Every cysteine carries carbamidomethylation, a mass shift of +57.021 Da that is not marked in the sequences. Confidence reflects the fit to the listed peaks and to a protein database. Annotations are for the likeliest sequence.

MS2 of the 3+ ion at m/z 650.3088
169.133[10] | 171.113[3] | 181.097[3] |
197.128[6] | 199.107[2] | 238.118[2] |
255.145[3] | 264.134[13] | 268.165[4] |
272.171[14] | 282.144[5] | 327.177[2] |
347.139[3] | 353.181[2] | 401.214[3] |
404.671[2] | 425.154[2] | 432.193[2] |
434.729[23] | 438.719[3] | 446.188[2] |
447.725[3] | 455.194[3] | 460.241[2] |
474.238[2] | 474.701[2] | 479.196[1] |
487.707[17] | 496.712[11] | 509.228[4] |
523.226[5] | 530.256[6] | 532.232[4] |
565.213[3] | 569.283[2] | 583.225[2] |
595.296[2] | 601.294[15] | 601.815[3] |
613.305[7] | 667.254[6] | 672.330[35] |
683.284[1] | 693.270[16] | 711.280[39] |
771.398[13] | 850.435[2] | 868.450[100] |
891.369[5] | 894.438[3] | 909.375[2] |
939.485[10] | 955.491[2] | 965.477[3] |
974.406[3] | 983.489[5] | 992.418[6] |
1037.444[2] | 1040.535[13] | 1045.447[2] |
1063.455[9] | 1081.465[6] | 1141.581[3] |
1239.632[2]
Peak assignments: y8 = 868.450; b6 = 711.280; y6 = 672.330; y8²⁺ = 434.729; b6-H2O = 693.270; y5 = 601.294; y2 = 272.171; y10 = 1040.535; y7 = 771.398; b9-H2O²⁺ = 496.712; y9 = 939.485; PV-CO internal = 169.133; b10-H2O = 1063.455; b6-H3PO4 = 613.305; b9-H2O = 992.418; b10 = 1081.465; y4 = 530.256; PV internal = 197.128; b8-H2O = 891.369; b10-H3PO4 = 983.489; b10-H2O²⁺ = 532.232; APV internal = 268.165; VA internal = 171.113; b5-H2O = 565.213; b6-H2O²⁺ = 347.139; y2-NH3 = 255.145; PT-H2O internal = 181.097; b8²⁺ = 455.194; y11 = 1141.581; y3 = 401.214; b8-H2O²⁺ = 446.188; PT internal = 199.107; b5 = 583.225; b3 = 425.154; b8 = 909.375; b7²⁺ = 404.671; y8-H2O = 850.435; b3-H3PO4 = 327.177; a6 = 683.284
Likeliest peptide: RTS[Phospho]GTQPTTAPVAAEEPR
Estimated confidence: 0.60
Could also be: RT[Phospho]SGTQPTTAPVAAEEPR (0.40)
Observed mass: 1947.905 Da

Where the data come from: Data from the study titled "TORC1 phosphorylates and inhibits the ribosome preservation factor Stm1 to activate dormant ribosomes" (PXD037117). Organisms in this study: Saccharomyces cerevisiae and Homo sapiens. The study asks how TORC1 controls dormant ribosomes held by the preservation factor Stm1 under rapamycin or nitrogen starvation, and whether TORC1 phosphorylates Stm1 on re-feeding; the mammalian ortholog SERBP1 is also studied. Conditions of this sample: extract: phosphopeptides (Fe(III)-IMAC enrichment). The mass spectrometer used for acquisition was Orbitrap Fusion Lumos.